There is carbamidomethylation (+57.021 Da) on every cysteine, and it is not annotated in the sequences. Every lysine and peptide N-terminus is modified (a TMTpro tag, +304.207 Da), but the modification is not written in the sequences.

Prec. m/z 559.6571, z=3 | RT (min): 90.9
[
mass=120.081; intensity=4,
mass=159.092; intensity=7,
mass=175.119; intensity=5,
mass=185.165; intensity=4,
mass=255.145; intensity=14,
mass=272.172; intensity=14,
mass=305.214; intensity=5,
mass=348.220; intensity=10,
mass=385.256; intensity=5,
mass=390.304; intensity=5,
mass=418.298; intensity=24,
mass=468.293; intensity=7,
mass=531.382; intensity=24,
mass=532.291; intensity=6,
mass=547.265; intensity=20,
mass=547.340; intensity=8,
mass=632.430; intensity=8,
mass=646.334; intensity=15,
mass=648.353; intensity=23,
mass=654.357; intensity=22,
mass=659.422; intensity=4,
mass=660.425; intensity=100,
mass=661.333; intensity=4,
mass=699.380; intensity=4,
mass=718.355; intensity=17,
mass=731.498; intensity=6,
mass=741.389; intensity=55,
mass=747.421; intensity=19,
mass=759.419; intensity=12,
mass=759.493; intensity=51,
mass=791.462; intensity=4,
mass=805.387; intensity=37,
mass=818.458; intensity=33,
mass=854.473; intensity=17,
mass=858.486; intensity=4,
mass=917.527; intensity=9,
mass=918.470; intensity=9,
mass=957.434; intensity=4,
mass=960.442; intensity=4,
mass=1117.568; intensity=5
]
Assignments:
175.119 → y1
255.145 → y2-NH3
272.172 → y2
305.214 → cleaved tag
385.256 → y3
390.304 → a1
418.298 → b1
468.293 → y4-CH4SO
531.382 → b2
532.291 → y4
632.430 → a3
654.357 → y6-CH4SO
660.425 → b3
661.333 → y5
718.355 → y6
731.498 → a4
741.389 → y7-CH4SO
759.493 → b4
805.387 → y7
854.473 → y8-CH4SO
918.470 → y8
Possible peptides:
#1 LLEVLSGEM(+15.99)LPR, probability 99%
Modified residues: oxidation on M9
Elemental formula: C68[13C]7H130N16[15N]2O22S
Calculated monoisotopic mass: 1675.9503 Da
Precursor mass error: -0.5 ppm
Cleavages seen: 11 of 11
Precursor neutral mass: 1675.949 Da
Residues the ladder does not order: none

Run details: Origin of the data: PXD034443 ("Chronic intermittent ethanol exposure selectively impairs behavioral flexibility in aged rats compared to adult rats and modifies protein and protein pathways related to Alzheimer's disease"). organism=Rattus norvegicus. Proteolytic enzyme: trypsin. Data were collected on Q Exactive HF.